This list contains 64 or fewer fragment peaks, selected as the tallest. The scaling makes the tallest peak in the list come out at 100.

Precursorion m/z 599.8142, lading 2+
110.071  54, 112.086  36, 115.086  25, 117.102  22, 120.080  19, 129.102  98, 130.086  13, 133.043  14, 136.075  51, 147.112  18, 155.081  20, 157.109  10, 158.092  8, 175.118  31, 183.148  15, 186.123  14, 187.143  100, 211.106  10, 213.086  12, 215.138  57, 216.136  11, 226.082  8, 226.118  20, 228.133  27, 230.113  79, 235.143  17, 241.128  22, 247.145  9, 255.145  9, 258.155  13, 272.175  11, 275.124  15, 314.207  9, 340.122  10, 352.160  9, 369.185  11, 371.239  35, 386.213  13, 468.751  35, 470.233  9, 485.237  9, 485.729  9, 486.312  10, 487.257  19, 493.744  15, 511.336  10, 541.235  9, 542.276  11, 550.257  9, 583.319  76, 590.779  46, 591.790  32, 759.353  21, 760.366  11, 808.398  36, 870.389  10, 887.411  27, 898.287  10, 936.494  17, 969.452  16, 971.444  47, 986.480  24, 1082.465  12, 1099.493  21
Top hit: KVYPGLSC[Carbamidomethyl]FK
ID confidence: 90%
Modified residues: carbamidomethylation on C8
Molecular formula: C56H87N13O14S
Monoisotopic mass: 1197.6216 Da
Error: -6.5 ppm
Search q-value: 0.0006
Observed mass: 1197.614 Da
Stretches of unproven order: K1-Y3, P4-L6, S7-F9
Interpreted peaks:
110.071  54 (?), 112.086  36 (?), 115.086  25 (?), 117.102  22 (?), 120.080  19 (F immonium), 129.102  98 (y1-H2O), 130.086  13 (y1-NH3), 133.043  14 (C(cam) immonium), 136.075  51 (Y immonium), 147.112  18 (y1), 155.081  20 (?), 157.109  10 (?), 158.092  8 (?), 175.118  31 (?), 183.148  15 (?), 186.123  14 (?), 187.143  100 (?), 211.106  10 (?), 213.086  12 (?), 215.138  57 (?), 216.136  11 (?), 226.082  8 (?), 226.118  20 (?), 228.133  27 (?), 230.113  79 (?), 235.143  17 (?), 241.128  22 (?), 247.145  9 (?), 255.145  9 (?), 258.155  13 (?), 272.175  11 (?), 275.124  15 (?), 314.207  9 (?), 340.122  10 (?), 352.160  9 (?), 369.185  11 (?), 371.239  35 (?), 386.213  13 (?), 468.751  35 (?), 470.233  9 (?), 485.237  9 (?), 485.729  9 (?), 486.312  10 (?), 487.257  19 (?), 493.744  15 (?), 511.336  10 (?), 541.235  9 (y4), 542.276  11 (?), 550.257  9 (?), 583.319  76 (?), 590.779  46 (?), 591.790  32 (?), 759.353  21 (?), 760.366  11 (?), 808.398  36 (y7), 870.389  10 (?), 887.411  27 (?), 898.287  10 (?), 936.494  17 (?), 969.452  16 (?), 971.444  47 (?), 986.480  24 (?), 1082.465  12 (?), 1099.493  21 (?)

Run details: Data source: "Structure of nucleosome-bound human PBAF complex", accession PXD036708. This sample is of Homo sapiens origin. Sample conditions: strain: Expi293F; material: purified recombinant PBAF complex bound to acetylated nucleosome; treatment: DSS cross-linking with ADP-BeF3. The enzyme used for digestion was trypsin. The peptide ions were fragmented by HCD; the mass spectrometer was Q Exactive.